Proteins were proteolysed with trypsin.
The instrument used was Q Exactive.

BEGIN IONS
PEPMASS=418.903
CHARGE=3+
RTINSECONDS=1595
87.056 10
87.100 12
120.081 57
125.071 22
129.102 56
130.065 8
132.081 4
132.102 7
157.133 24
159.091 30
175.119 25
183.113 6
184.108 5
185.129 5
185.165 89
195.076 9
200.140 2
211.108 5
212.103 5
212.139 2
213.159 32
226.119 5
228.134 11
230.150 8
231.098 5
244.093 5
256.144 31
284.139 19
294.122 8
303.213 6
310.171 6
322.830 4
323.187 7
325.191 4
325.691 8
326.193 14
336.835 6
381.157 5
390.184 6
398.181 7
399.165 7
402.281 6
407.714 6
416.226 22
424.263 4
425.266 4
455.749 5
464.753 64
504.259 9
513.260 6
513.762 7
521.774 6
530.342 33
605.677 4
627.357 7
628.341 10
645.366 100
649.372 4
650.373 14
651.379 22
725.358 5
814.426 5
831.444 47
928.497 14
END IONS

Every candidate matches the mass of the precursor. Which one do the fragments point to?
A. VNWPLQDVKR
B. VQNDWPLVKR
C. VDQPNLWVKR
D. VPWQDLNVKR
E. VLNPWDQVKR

E. The b and y ion matches total 5 for A, 4 for B, 3 for C, 3 for D and 13 for E.

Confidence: 0.99
Annotation:
y1: 175.119
y2: 303.213
y3: 402.281
y4: 530.342
y5: 645.366
y5²⁺: 323.187
y6: 831.444
y6²⁺: 416.226
y7: 928.497
y7²⁺: 464.753
y7³⁺: 310.171
y8²⁺: 521.774
b2: 213.159
b6: 725.358
y5-H2O: 627.357
y5-NH3: 628.341
y6-NH3: 814.426
y6-NH3²⁺: 407.714
y7-H2O²⁺: 455.749
y8-NH3²⁺: 513.260
a2: 185.165
int NP-CO: 184.108
int LN-CO: 200.140
int NP: 212.103
int LN: 228.134
int DQ: 244.093
int PW-CO: 256.144
int PW: 284.139
int NPW: 398.181
int PWD: 399.165
N immonium: 87.056
W immonium: 159.091